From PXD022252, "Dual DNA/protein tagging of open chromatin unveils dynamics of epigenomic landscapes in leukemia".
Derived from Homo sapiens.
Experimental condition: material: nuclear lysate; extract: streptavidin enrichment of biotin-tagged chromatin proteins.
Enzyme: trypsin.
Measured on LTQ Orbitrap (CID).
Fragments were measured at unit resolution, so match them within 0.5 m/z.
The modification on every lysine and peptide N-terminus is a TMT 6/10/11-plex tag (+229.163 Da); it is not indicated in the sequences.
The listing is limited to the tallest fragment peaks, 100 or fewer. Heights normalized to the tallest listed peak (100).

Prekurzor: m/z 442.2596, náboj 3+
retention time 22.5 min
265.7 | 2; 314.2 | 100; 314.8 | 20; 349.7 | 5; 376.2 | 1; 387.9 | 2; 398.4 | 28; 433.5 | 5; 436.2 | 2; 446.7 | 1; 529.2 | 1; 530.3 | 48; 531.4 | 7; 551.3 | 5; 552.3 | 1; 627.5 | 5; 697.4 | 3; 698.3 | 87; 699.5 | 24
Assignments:
376.2 y1 +K
433.5 y2 +G
530.3 y3 +P
627.5 y4 +P
314.2 y4^2
387.9 y5^2 +F
551.3 b3 +GTY
698.3 b4 +F
349.7 b4^2
398.4 b5^2 +P
531.4 y3 isotope
552.3 b3 isotope
699.5 b4 isotope
Best match: GTYFPPGK
P(correct): 99%
Molecular formula: C58[13C]8H99N11[15N]2O15; Theoretical neutral mass: 1323.7593 Da; Mass error: -1.7 ppm; Share of listed intensity explained: 91%; Bond coverage: 5 of 7; Source protein: Probable ATP-dependent RNA helicase DDX46 (DDX46, Q7L014); Position in protein: 970-977; Observed mass: 1323.757 Da; Residues whose order the peaks leave open: G1-Y3